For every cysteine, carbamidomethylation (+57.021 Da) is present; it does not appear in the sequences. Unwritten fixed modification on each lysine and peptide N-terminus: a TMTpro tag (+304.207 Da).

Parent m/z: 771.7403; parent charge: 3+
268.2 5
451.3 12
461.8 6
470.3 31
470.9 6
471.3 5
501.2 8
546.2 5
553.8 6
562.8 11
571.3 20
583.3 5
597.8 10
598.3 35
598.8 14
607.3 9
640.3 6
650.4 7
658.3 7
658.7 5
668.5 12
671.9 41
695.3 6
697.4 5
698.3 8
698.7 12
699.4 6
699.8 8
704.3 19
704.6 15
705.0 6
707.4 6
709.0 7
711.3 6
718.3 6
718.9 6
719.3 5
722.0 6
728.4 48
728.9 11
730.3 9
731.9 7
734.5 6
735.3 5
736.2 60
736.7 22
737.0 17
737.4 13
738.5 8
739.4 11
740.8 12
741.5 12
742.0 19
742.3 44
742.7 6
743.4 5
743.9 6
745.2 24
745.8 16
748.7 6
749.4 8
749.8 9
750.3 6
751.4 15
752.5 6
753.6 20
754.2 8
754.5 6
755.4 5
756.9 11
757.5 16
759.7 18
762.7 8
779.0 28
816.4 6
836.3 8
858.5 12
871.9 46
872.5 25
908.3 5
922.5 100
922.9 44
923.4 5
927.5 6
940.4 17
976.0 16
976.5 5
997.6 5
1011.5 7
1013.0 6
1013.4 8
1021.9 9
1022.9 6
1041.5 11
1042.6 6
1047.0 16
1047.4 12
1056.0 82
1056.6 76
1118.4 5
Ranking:
1. GYATGSVTTAELTDATPAVLA, 0.90
Formula: C95[13C]7H166N22[15N]2O36
Calculated mass: 2312.2072 Da
From protein: Alkaline phosphatase (KY5_4199c, A0A291QCJ4)
Organism: Streptomyces formicae
Order not shown by the fragments: G1-T4, G5-V7, T9-A10, D14-A15, P17-V19, L20-A21
Peak assignments:
b16(2+): 922.5
b19(2+): 1056.0
b12(2+): 728.4
b15(2+): 871.9
b11(2+): 671.9
b10-18(2+): 598.3
y5: 470.3
b13(2+): 779.0
y6: 571.3
b7: 940.4
y8: 757.5
b19-18(2+): 1047.0
y9: 858.5
b8: 1041.5
y8-18: 739.4
b10(2+): 607.3
b8 iso1: 1042.6
b4: 697.4

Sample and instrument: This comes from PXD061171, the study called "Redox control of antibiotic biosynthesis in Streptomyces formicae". organism=Streptomyces formicae. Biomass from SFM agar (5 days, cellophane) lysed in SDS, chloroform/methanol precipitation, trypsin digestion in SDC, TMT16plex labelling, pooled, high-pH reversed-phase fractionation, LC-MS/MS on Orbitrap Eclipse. Cleaved with trypsin. Mass spectrometer: Orbitrap Eclipse. Fragmentation method: CID. The fragment scans are low resolution (about ±0.5 m/z).